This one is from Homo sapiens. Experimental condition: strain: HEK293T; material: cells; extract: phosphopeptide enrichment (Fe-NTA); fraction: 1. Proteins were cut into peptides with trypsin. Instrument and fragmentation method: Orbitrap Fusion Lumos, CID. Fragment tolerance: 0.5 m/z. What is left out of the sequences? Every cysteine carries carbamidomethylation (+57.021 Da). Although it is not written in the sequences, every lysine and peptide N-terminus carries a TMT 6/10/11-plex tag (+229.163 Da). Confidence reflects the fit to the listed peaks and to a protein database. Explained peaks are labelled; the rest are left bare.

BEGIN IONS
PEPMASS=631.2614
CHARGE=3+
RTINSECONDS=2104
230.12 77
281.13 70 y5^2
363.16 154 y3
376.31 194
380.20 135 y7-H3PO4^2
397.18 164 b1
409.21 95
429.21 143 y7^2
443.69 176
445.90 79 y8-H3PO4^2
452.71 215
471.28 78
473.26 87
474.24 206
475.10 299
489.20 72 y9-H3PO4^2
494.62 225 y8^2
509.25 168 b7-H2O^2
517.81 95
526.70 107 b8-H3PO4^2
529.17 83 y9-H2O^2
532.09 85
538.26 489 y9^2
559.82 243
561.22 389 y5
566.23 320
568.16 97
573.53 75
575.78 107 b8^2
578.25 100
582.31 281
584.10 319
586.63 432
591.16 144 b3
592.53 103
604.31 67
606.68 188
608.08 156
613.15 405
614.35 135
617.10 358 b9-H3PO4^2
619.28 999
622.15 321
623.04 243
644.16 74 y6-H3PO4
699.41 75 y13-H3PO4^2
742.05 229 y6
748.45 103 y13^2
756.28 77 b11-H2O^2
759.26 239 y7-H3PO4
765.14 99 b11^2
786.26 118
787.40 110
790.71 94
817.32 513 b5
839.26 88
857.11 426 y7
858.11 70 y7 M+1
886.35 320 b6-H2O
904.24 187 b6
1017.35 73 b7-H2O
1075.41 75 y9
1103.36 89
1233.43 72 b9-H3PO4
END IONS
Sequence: S(+79.97)PPPESMDT(+79.97)PTSTR (almost certain, 99%)
Modifications: phosphorylation on S1 and phosphorylation on T9
Explained intensity: 46%
Protein: Proliferation marker protein Ki-67 (MKI67, P46013)
Location: 2105-2118